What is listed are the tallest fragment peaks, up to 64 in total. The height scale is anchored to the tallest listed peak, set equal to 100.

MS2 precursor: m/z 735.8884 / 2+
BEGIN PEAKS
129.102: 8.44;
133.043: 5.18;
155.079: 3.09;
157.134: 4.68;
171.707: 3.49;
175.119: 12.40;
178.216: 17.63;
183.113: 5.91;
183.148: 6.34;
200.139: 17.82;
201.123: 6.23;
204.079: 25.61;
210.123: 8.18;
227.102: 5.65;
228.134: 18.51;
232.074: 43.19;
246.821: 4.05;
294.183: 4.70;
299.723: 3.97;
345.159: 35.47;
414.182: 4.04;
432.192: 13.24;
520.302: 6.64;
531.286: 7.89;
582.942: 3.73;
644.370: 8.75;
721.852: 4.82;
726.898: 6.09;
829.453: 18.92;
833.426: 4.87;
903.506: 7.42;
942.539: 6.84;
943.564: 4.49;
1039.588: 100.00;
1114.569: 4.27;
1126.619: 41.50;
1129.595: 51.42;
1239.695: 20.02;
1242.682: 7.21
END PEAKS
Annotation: 133.043 a1 | 175.119 y1 | 183.113 int. LS-H2O | 201.123 int. LS | 204.079 a2 | 232.074 b2 | 345.159 b3 | 414.182 b4-H2O | 432.192 b4 | 520.302 y9^2 | 531.286 y4 | 644.370 y5 | 829.453 y7 | 942.539 y8 | 1039.588 y9 | 1126.619 y10 | 1239.695 y11
Match: C[+57.0215]ALSPLGQLLQDR
Estimated confidence: high
Modifications: carbamidomethylation on C1; Molecular formula: C62H107N19O20S; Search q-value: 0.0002; Source protein: Monocarboxylate transporter 4 (SLC16A3, O15427); Protein positions: 161-173; Species: Homo sapiens; Specificity: one end was not made by the enzyme; Order not fixed by the main ion series: C1-A2, G7-Q8, L10-D12

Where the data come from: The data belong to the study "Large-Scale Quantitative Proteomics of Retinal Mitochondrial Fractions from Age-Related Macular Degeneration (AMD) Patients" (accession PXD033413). The sample comes from Homo sapiens. The sample was digested using trypsin. MS used: Orbitrap Fusion Lumos.